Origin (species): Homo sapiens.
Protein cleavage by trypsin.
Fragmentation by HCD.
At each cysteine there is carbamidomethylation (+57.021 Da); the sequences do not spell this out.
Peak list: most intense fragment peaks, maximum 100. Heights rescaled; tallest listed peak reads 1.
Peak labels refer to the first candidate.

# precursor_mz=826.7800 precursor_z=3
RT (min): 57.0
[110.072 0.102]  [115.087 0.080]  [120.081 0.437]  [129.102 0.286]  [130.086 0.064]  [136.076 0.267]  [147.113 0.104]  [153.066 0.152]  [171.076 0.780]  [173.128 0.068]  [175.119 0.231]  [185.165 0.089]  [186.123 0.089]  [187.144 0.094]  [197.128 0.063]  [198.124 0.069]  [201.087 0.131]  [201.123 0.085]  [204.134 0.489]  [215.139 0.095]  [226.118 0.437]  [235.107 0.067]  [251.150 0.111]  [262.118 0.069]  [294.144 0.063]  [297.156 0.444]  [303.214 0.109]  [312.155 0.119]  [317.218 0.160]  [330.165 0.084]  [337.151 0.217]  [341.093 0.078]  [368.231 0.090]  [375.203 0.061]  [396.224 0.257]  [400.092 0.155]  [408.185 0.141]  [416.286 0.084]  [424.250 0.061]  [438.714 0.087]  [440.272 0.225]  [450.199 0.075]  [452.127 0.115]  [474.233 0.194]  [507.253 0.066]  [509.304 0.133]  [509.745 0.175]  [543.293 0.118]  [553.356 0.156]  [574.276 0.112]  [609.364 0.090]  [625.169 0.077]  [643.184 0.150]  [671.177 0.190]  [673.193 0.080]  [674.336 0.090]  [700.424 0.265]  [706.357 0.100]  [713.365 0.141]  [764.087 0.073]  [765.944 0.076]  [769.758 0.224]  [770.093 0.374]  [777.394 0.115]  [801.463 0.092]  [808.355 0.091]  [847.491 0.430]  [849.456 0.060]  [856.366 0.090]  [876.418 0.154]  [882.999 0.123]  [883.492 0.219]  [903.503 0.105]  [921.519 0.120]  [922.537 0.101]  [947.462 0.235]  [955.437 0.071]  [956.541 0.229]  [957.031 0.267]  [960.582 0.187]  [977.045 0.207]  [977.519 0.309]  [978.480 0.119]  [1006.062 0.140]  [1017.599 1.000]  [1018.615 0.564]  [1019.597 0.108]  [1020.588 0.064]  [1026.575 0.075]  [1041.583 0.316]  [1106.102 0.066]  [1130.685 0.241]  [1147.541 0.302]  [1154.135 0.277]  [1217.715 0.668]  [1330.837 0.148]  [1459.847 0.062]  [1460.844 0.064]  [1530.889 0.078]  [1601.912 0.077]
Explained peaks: Imm-H = 110.072, Imm-F = 120.081, Imm-Y = 136.076, y1 = 175.119, internal PQA = 297.156, y2 = 303.214, internal EIS-H2O = 312.155, internal EIS = 330.165, internal PQAV = 396.224, y6^2+ = 424.250, y3 = 440.272, b4-H2O = 450.199, y8^2+ = 509.304, internal PQAVF = 543.293, y4 = 553.356, y10^2+ = 609.364, y5 = 700.424, internal PQAVFY = 706.357, y13^2+ = 765.944, y20^3+ = 769.758, y20^3+ isotope = 770.093, y14^2+ = 801.463, y6 = 847.491, y15^2+ = 882.999, y15^2+ isotope = 883.492, y7 = 960.582, y17^2+ = 1006.062, y8 = 1017.599, y18^2+ = 1041.583, y9 = 1130.685, y20^2+ = 1154.135, y10 = 1217.715, y12 = 1459.847, y12 isotope = 1460.844, y13 = 1530.889, y14 = 1601.912
Possible peptides:
1. (+42.01)-EPQAVFYAAEISIGLFFLHKR (0.99)
Mods: acetylation on the N-terminus; Chemical formula: C119H176N28O30; Calculated monoisotopic mass: 2477.3107 Da; Precursor error: +3.0 ppm; Species: Homo sapiens; Neutral mass: 2477.318 Da; Residues the ladder does not order: P2-Q3, V5-F6, E10-I11